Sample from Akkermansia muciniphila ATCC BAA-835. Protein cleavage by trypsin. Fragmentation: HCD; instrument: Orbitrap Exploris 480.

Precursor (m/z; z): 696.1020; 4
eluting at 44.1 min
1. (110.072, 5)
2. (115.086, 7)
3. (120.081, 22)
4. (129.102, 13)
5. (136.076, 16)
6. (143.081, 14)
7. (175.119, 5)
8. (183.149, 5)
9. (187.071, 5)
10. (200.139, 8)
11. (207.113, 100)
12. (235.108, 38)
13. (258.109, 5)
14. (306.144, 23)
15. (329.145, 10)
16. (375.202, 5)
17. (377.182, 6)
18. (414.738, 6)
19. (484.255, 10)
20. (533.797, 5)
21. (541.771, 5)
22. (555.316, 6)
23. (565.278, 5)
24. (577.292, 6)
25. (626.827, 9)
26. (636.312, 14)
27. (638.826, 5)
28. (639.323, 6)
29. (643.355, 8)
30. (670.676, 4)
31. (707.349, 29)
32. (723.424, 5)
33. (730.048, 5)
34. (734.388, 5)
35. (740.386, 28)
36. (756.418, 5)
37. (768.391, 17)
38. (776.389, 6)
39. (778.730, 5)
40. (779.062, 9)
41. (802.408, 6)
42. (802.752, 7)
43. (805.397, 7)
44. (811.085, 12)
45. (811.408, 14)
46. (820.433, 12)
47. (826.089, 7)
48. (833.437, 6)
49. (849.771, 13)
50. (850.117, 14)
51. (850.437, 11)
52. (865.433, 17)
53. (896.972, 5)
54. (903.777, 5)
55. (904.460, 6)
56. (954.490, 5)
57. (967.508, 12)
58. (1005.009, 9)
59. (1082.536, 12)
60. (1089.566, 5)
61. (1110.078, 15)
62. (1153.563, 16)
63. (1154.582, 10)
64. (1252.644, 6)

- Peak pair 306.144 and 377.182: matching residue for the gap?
  Peak-to-peak difference 71.038; matches alanine (A), residue mass 71.037.

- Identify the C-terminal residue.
  Arginine, i.e. R.

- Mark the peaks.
  a2 (207.113) | b2 (235.108) | y6 (707.349) | y20+++ (740.386) | b3 (306.144) | immonium F (120.081) | y10 (1153.563) | y20++ (1110.078) | y5 (636.312) | int(AA) (143.081) | y24+++ (849.771) | y7 (820.433) | y8 (967.508) | y9 (1082.536) | b17++ (850.437) | int(AAAD) (329.145) | y8++ (484.255) | y18++ (1005.009) | y21+++ iso1 (779.062) | y11++ (626.827) | y6-CH4SO (643.355) | y23+++ (826.089) | int(AA-CO) (115.086) | y14++ (776.389) | b4 (377.182) | y10++ (577.292) | int(PLTDK) (555.316) | y22+++ (802.408) | y11 (1252.644) | y9++ (541.771) | y21+++ (778.730) | y1 (175.119) | y17++ (954.490) | int(AAD) (258.109) | int(AD) (187.071) | y10-CH4SO (1089.566) | y16++ (896.972) | y4 (565.278)

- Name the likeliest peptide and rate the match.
  1. SFAAADPLTDKIGQNVADFLAADM[Oxidation]KR [99%]

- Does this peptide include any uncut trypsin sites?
  2: after K11 and K25.

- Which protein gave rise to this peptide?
  Succinate CoA transferase (Amuc_0206, B2UMA1), residues 220 to 245.

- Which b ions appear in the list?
  b2, b3, b4 and b17.